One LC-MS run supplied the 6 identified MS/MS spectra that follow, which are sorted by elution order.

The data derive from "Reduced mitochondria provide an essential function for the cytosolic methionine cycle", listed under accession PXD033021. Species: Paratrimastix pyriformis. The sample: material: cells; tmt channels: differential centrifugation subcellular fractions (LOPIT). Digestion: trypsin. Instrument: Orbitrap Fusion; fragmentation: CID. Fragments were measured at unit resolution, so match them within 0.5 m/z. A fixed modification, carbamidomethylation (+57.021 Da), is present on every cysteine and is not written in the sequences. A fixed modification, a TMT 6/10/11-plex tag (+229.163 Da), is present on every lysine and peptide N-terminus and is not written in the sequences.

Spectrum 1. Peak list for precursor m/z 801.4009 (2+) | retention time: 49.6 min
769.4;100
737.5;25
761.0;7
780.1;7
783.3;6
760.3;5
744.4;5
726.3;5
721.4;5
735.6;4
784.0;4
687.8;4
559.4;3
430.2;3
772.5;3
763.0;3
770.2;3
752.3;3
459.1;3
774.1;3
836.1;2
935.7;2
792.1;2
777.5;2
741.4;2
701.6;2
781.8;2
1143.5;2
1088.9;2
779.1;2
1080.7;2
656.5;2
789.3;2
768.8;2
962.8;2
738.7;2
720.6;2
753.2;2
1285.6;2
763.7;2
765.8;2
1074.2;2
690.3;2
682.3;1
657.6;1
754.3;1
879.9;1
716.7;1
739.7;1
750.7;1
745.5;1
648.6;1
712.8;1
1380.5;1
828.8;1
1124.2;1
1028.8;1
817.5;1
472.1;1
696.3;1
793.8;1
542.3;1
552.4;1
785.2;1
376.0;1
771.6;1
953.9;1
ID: NDM(ox)DTM(ox)ASVK [probable, 90%]
Chemical formula: C59[13C]8H114N14[15N]2O24S2
Peak labels: 721.4 [b4]; 459.1 [b2]

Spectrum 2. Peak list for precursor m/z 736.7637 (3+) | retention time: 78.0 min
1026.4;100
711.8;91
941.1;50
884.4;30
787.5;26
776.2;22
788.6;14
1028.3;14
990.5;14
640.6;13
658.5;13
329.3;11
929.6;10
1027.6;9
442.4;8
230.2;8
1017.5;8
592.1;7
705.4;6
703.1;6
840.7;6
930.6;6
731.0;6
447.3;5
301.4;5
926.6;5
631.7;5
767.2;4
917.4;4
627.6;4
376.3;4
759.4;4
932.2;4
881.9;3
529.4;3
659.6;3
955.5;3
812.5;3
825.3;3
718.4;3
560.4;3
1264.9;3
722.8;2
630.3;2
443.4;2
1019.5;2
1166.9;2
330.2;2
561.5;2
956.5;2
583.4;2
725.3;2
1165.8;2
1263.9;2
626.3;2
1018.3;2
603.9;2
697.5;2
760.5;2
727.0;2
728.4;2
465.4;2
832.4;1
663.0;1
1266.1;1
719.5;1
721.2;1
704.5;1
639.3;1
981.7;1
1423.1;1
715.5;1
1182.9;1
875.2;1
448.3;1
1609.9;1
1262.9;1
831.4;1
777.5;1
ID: VISEEPAAPRPNSAIAK [secure, 99%]
Chemical formula: C92[13C]8H168N24[15N]2O29
Peak labels: 1026.4 [b8]; 711.8 [y12^2]; 884.4 [b6 or y15^2]; 787.5 [b5]; 776.2 [y13^2]; 788.6 [b5 iso1]; 640.6 [b10^2]; 658.5 [b4]; 329.3 [b1]; 929.6 [y7]; 442.4 [b2]; 592.1 [y9^2]; 840.7 [y14^2]; 930.6 [y7 iso1]; 731.0 [parent-H2O^3]; 447.3 [y2]; 301.4 [a1]; 376.3 [y1]; 529.4 [b3]; 659.6 [b4 iso1]; 955.5 [b7]; 825.3 [b14^2]; 718.4 [y5]; 560.4 [y3]; 443.4 [b2 iso1]; 956.5 [b7 iso1]; 719.5 [y5 iso1]; 448.3 [y2 iso1]

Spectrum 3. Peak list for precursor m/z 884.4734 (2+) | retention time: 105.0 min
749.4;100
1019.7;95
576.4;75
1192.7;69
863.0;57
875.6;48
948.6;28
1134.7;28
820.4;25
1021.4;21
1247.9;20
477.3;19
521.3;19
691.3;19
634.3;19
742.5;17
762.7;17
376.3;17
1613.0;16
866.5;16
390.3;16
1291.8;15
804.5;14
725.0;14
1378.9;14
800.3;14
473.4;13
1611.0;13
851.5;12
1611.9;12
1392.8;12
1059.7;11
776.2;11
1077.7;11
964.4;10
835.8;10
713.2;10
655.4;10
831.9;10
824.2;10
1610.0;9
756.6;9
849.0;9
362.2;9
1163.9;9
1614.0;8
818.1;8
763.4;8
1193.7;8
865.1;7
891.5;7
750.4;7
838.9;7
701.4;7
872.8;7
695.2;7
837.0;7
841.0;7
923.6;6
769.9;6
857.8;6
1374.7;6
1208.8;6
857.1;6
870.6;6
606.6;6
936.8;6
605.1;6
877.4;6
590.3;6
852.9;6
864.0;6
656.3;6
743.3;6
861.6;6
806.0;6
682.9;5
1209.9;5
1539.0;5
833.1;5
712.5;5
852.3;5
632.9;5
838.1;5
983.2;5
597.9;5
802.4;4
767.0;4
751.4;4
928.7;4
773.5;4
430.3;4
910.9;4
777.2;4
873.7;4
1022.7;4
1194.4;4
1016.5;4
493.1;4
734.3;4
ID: CMLDAGSIDVTK [secure, 99%]
Chemical formula: C69[13C]8H132N16[15N]2O24S2
Peak labels: 749.4 [b4]; 1019.7 [y8]; 576.4 [y3]; 1192.7 [b9]; 875.6 [parent-H2O^2]; 948.6 [y7]; 1134.7 [y9]; 820.4 [b5]; 1247.9 [y10]; 477.3 [y2]; 521.3 [b2]; 691.3 [y4]; 634.3 [b3]; 376.3 [y1]; 390.3 [b1]; 1291.8 [b10]; 804.5 [y5]; 1378.9 [y11]; 1392.8 [b11]; 1059.7 [b8-H2O]; 1077.7 [b8]; 964.4 [b7]; 362.2 [a1]; 1193.7 [b9 iso1]; 891.5 [y6]; 750.4 [b4 iso1]; 1374.7 [b11-H2O]; 877.4 [b6]; 802.4 [b5-H2O]

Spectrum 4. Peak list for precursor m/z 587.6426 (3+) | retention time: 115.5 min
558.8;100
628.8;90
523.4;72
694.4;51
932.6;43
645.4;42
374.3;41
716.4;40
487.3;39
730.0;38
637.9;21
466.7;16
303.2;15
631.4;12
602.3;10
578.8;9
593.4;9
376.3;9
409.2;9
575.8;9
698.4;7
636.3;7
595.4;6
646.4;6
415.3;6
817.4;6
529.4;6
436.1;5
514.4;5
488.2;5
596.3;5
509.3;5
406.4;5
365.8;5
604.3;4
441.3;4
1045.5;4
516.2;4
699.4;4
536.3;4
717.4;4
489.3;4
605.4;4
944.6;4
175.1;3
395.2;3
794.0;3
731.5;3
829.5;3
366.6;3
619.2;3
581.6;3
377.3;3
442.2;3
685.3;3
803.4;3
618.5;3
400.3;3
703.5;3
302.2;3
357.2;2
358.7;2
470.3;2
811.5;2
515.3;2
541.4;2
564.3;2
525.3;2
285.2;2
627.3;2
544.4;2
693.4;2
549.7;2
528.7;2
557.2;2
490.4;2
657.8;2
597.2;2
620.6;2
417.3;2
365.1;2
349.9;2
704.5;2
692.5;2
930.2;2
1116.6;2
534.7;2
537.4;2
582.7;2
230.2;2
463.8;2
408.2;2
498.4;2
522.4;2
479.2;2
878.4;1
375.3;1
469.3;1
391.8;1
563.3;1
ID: SAQDWDIASALAQR [secure, 99%]
Chemical formula: C73[13C]4H122N21[15N]O25
Peak labels: 558.8 [b8^2]; 628.8 [b10-H2O^2]; 523.4 [b7^2]; 694.4 [b11^2]; 932.6 [b6]; 645.4 [y6]; 374.3 [y3]; 716.4 [y7]; 487.3 [y4]; 730.0 [b12^2]; 637.9 [b10^2]; 466.7 [b6^2]; 303.2 [y2]; 631.4 [b4]; 602.3 [b9^2]; 593.4 [b9-H2O^2]; 409.2 [b5^2]; 646.4 [y6 iso1]; 415.3 [y8^2]; 817.4 [b5]; 488.2 [y4 iso1]; 1045.5 [b7]; 516.2 [b3]; 717.4 [y7 iso1]; 944.6 [y9]; 175.1 [y1]; 829.5 [y8]; 541.4 [y5-NH3]; 285.2 [y2-H2O]; 375.3 [y3 iso1]

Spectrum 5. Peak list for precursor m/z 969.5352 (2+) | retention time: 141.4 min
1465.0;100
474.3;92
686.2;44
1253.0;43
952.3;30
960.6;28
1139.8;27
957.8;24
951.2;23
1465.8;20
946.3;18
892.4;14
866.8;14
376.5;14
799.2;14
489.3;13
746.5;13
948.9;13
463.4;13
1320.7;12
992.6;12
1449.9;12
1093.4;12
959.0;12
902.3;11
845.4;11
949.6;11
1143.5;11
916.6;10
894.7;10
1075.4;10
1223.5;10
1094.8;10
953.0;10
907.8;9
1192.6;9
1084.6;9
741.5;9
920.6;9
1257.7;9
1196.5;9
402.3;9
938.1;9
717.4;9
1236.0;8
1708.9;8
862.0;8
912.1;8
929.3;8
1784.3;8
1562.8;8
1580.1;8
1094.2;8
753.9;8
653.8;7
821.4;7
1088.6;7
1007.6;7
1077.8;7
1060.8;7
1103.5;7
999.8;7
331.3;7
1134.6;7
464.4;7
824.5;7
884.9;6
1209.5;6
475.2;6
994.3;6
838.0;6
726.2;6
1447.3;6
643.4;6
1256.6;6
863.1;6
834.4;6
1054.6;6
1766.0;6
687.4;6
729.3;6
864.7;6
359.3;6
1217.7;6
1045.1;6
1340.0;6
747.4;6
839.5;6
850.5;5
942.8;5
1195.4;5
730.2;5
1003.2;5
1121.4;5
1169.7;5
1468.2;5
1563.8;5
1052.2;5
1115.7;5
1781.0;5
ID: EDPDIFFVQELK [secure, 99%]
Chemical formula: C85[13C]8H142N16[15N]2O26
Peak labels: 1465.0 [y10]; 474.3 [b2]; 686.2 [b4]; 1253.0 [y8]; 960.6 [parent-H2O^2]; 1139.8 [y7]; 1465.8 [y10 iso1]; 946.3 [b6]; 376.5 [y1]; 489.3 [y2]; 746.5 [y4]; 1320.7 [b9]; 992.6 [y6]; 1449.9 [b10]; 1093.4 [b7]; 845.4 [y5]; 1075.4 [b7-H2O]; 1192.6 [b8]; 1580.1 [y11]; 1094.2 [b7 iso1]; 331.3 [a1]; 475.2 [b2 iso1]; 747.4 [y4 iso1]

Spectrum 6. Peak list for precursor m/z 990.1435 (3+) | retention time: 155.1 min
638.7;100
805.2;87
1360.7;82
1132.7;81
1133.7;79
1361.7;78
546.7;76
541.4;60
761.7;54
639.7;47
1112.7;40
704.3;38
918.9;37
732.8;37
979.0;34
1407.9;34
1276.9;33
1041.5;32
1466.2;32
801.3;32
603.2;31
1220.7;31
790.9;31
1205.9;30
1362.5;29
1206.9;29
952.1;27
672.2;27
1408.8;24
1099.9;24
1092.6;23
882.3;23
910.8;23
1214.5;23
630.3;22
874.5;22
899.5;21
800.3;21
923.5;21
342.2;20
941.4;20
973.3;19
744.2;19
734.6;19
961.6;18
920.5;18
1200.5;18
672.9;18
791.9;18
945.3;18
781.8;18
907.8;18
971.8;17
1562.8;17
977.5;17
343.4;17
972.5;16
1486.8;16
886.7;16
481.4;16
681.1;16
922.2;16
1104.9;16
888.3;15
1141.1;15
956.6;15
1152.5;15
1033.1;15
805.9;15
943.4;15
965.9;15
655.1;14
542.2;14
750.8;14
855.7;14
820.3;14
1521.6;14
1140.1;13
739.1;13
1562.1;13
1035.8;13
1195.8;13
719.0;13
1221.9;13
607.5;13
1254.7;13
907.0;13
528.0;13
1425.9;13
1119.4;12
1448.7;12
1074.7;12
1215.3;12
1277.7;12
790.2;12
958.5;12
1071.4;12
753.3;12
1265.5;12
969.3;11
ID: ETATSLEMLAMGGSPMPFSEMPTPAR [secure, 99%]
Chemical formula: C124[13C]4H207N30[15N]O41S4
Peak labels: 805.2 [b14^2]; 1360.7 [y12]; 1132.7 [y10]; 1361.7 [y12 iso1]; 541.4 [y5]; 761.7 [b13^2]; 918.9 [b16^2]; 1407.9 [b11]; 1276.9 [b10]; 1041.5 [b18^2]; 801.3 [y7]; 1205.9 [b9 or b21-H2O^2]; 1408.8 [b11 iso1]; 1092.6 [b8]; 961.6 [b7]; 781.8 [y15^2]; 681.1 [y12^2]; 542.2 [y5 iso1]; 1074.7 [b8-H2O]; 1277.7 [b10 iso1]